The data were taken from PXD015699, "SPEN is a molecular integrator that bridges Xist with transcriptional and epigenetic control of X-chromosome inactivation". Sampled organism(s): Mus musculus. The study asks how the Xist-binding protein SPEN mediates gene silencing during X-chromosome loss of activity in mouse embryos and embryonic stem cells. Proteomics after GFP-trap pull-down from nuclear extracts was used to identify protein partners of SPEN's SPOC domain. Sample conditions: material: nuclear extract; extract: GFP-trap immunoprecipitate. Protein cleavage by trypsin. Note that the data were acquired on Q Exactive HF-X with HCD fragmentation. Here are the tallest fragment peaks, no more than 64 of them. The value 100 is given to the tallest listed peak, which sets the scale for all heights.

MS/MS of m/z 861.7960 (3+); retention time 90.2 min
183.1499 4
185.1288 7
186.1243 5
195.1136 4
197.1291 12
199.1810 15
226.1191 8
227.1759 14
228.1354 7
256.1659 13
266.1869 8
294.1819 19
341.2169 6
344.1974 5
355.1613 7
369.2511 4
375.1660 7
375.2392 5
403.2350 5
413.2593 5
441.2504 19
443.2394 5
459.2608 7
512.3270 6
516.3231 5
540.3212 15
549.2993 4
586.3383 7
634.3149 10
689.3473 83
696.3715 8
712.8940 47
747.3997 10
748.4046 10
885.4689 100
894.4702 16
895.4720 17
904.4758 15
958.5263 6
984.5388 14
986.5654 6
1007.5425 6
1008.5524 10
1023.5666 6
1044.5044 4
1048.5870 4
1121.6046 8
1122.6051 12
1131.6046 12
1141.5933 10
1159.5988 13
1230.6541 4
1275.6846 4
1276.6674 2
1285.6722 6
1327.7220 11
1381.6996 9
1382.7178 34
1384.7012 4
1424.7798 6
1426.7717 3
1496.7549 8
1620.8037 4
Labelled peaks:
689.3473  y6
885.4689  y8 +PV
443.2394  y8^2+
984.5388  y9 +V
1131.6046  y10 +F
1327.7220  y12 +PV
1424.7798  y13 +P
712.8940  y13^2+
748.4046  y14^2+ +A
185.1288  b2 +LA
256.1659  b3 +A
369.2511  b4 +L
516.3231  b5 +F
904.4758  b9
1159.5988  b12 +PSA
1141.5933  b12-18
195.1136  int(PP)
197.1291  int(PV)
226.1191  int(PQ)
294.1819  int(PPV)
344.1974  int(PVF)
355.1613  int(PQE)
403.2350  int(AALF)
441.2504  int(PPVF)
540.3212  int(PPVFV)
First choice: LAALFSTAEPSAPPVFVPVPQETSK
Estimated confidence: 0.99
PTMs: none
Molecular formula: C120H187N27O36
Calculated monoisotopic mass: 2582.3632 Da
Precursor error: +1.1 ppm
Likely co-fragmented peptide: ILNPYNLFLSGDSLR, charge 2, m/z 861.46; its peaks: b2 227.1759, b3 341.2169, y6 634.3149, y7 747.3997, y8 894.4702